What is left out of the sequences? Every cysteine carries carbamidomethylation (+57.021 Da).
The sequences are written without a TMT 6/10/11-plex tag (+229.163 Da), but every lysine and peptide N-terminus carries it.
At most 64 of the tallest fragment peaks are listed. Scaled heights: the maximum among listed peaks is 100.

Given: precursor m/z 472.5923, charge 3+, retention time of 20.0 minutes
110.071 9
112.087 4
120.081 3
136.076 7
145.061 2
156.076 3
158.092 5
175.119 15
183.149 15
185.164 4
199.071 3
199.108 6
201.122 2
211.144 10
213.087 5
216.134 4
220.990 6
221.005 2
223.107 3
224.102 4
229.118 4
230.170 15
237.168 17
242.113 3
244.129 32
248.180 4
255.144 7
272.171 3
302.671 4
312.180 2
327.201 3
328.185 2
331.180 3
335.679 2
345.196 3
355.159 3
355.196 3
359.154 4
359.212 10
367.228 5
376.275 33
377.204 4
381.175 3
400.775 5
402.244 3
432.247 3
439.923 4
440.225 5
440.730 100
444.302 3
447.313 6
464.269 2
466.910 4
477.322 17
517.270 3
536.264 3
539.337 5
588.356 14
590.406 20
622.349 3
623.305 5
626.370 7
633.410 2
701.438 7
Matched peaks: 376.275: y1 +K | 539.337: y2 +Y | 626.370: y3 +S | 377.204: b1 +M[+15.9949] | 466.910: precursor-NH3^3+ | 136.076: imm(Y) | 230.170: cleaved tag
What it could be: {"M[+15.9949]INGESYK": "60%"}

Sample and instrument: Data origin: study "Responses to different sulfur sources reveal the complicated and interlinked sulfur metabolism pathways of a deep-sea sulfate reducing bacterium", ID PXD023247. Taxonomy: Oceanidesulfovibrio marinus. The sample: run type: fraction series; strain: CS1; material: cells. Digested with trypsin. Spectra were recorded on Q Exactive Plus using HCD fragmentation.